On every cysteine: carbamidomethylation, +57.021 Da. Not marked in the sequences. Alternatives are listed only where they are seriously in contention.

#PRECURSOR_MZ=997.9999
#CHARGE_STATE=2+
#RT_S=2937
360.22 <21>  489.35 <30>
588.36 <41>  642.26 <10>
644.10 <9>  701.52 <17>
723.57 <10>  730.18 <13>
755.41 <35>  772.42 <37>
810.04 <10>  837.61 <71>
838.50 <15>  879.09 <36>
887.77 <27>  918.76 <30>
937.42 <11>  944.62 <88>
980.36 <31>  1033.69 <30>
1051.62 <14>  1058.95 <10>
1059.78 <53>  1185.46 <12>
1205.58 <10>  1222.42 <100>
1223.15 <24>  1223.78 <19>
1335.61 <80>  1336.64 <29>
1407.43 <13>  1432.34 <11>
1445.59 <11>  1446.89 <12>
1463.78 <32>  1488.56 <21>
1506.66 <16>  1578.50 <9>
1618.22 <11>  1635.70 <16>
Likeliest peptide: YGTPLQLYDGDAIVENAR
P(correct): 0.99
Modifications: none
Calculated monoisotopic mass: 1993.9745 Da
Cleavages seen: 11 of 17
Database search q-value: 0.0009
Precursor neutral mass: 1993.985 Da
Peak annotations: y3 = 360.22, y4 = 489.35, y5 = 588.36, y6 = 701.52, y7 = 772.42, y9 = 944.62, y10 = 1059.78, y11 = 1222.42, y12 = 1335.61, y13 = 1463.78, y15(2+) = 837.61, b9 = 1051.62, b11 = 1223.78, b14 = 1506.66, b15 = 1635.70, y13-17 = 1446.89, y13-18(2+) = 723.57, y16-18(2+) = 879.09, b6-18 = 642.26, b9-18 = 1033.69, b7-18 or y7-17 = 755.41, y8 or y16(2+) = 887.77, b11-18 or y11-17 = 1205.58, y12 13C = 1336.64

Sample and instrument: Experimental condition: organism: Thraustochytrium sp; strain: ATCC 26185; material: cells; treatment: NaCl 0 g/L. The sample was digested using trypsin. How were the ions fragmented? By CID. MS2 resolution: low (0.5 m/z tolerance).